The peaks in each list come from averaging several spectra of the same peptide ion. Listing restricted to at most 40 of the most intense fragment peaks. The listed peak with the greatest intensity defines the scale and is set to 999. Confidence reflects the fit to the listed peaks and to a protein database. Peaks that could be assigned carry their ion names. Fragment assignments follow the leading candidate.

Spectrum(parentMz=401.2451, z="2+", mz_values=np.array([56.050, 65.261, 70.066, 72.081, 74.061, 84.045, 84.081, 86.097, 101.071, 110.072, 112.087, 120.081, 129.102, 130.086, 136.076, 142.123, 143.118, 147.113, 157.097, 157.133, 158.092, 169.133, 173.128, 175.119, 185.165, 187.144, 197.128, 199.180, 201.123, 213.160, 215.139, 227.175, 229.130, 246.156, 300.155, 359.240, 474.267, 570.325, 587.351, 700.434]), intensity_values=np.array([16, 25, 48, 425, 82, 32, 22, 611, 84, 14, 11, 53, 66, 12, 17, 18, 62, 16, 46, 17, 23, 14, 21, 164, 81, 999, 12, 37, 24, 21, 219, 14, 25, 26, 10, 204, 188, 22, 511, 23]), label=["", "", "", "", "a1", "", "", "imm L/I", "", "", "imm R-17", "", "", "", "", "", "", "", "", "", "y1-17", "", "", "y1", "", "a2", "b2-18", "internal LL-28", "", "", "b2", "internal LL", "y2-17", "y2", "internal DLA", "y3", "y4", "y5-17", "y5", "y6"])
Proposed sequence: TLLDLAR (leaning) or TLLDIAR (doubtful)

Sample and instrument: The biological material was derived from Escherichia coli. Precursors were fragmented using HCD.